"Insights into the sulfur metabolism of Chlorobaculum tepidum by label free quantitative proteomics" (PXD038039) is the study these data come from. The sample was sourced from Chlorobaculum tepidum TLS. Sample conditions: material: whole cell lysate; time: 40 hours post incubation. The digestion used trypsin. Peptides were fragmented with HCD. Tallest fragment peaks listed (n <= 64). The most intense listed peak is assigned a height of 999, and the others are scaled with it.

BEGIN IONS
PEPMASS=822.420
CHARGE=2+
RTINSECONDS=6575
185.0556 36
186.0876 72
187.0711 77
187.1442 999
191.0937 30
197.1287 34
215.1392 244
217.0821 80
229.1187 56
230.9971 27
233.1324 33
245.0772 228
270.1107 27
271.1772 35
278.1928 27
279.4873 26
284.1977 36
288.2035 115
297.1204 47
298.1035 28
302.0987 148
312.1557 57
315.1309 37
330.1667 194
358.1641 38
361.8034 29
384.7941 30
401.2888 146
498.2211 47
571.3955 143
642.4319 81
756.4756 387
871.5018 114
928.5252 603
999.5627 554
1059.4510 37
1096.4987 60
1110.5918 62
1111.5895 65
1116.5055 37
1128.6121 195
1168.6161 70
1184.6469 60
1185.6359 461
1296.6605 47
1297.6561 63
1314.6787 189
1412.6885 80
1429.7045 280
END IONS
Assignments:
  288.2035 y2
  401.2888 y3
  571.3955 y5
  642.4319 y6
  756.4756 y7
  871.5018 y8
  928.5252 y9
  999.5627 y10
  1128.6121 y11
  1185.6359 y12
  1314.6787 y13
  1429.7045 y14
  215.1392 b2
  330.1667 b3
  271.1772 y2-NH3
  1110.5918 y11-H2O
  1111.5895 y11-NH3
  1296.6605 y13-H2O
  1297.6561 y13-NH3
  1412.6885 y14-NH3
  197.1287 b2-H2O
  312.1557 b3-H2O
  498.2211 b5-H2O
  187.1442 a2
  186.0876 int NA
  187.0711 int EG
  217.0821 int DE-CO
  229.1187 int LD
  245.0772 int DE
  284.1977 int GLL
  302.0987 int DEG
  315.1309 int GQ(+0.98)AG
  358.1641 int LDE
Leading candidate: TLDEGQ(+0.98)AGDNAGLLLR, probability 90%
Chemical formula: C68H114N20O27
Backbone bonds with an ion: 12 of 15
Taxon: Chlorobaculum tepidum
Measured neutral mass: 1642.825 Da